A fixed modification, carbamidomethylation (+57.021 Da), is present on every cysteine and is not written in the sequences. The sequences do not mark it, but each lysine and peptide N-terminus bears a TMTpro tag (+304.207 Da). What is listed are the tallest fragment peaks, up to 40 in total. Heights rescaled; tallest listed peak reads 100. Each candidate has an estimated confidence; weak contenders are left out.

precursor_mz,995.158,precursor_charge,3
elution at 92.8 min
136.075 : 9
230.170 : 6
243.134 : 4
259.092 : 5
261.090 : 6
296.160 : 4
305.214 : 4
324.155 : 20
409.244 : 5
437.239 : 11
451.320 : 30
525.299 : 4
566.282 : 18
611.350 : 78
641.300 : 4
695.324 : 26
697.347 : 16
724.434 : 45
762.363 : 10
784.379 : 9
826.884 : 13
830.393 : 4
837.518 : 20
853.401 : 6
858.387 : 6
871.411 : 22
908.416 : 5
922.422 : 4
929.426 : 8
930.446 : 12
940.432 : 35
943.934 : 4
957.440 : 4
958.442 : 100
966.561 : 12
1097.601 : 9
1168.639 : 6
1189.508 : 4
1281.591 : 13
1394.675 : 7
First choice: GYGDSSSPPEIEEYAMELLCK - 0.99
Modifications: only the fixed ones; Formula: C118[13C]14H205N25[15N]4O44S2; Calculated mass: 2982.4488 Da; Intensity explained: 87%; From protein: Bifunctional epoxide hydrolase 2 (Ephx2, P34914); Protein's organism: Mus musculus; Observed mass: 2982.452 Da
Marked peaks:
136.075 : 9 = imm(Y)
230.170 : 6 = ?
243.134 : 4 = EI internal
259.092 : 5 = EE internal
261.090 : 6 = ME internal
296.160 : 4 = ?
305.214 : 4 = whole tag
324.155 : 20 = PPE internal
409.244 : 5 = ?
437.239 : 11 = PPEI internal
451.320 : 30 = y1
525.299 : 4 = b2
566.282 : 18 = PPEIE internal
611.350 : 78 = y2
641.300 : 4 = ?
695.324 : 26 = PPEIEE internal
697.347 : 16 = b4
724.434 : 45 = y3
762.363 : 10 = ?
784.379 : 9 = b5
826.884 : 13 = ?
830.393 : 4 = ?
837.518 : 20 = y4
853.401 : 6 = b6-H2O
858.387 : 6 = ?
871.411 : 22 = b6
908.416 : 5 = ?
922.422 : 4 = ?
929.426 : 8 = ?
930.446 : 12 = a7
940.432 : 35 = b7-H2O
943.934 : 4 = ?
957.440 : 4 = ?
958.442 : 100 = b7
966.561 : 12 = y5
1097.601 : 9 = y6
1168.639 : 6 = y7
1189.508 : 4 = ?
1281.591 : 13 = b10
1394.675 : 7 = b11

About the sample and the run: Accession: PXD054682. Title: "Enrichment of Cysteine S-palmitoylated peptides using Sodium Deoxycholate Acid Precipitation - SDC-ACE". The study covers Acyrthosiphon pisum and Mus musculus. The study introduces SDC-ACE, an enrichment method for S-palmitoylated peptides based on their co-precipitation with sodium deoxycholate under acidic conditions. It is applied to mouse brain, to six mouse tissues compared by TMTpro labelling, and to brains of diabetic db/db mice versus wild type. The protein sample was treated with trypsin for digestion. Fragmentation = HCD.